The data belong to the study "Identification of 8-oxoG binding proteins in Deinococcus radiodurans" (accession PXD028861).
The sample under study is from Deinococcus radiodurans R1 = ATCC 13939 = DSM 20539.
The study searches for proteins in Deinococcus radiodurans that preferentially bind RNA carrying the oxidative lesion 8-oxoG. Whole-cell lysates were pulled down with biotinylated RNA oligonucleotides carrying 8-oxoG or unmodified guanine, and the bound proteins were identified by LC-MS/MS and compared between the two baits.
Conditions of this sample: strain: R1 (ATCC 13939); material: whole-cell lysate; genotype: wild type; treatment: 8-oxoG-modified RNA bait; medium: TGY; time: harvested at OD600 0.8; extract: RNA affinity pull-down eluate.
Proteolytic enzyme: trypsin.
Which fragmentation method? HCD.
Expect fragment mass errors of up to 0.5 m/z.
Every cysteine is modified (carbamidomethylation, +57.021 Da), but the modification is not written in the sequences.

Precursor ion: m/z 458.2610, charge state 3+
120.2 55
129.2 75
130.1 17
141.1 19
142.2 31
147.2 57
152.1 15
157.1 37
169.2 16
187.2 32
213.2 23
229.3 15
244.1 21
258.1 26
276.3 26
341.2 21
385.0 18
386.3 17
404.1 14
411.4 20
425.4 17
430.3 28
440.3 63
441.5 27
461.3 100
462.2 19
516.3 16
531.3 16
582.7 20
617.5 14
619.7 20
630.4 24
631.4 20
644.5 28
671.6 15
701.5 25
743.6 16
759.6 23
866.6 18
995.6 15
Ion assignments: 147.2 is y1 | 531.3 is y5 | 644.5 is y6 | 759.6 is y7 | 630.4 is y12 2+ | 129.2 is y1-H2O | 187.2 is a2 | 244.1 is a3
Peptide candidates:
  LTGVDKDLAEAIK, probability 99%
Modifications: none | Elemental formula: C60H105N15O21 | Intensity explained: 26% | Protein match: Flavin monoamine oxidase-related protein (DR_A0274, Q9RYN6) | Location: 344-356 | Protein's organism: Deinococcus radiodurans | Precursor neutral mass: 1371.761 Da | Order taken from the database: T2-K6, A9-I12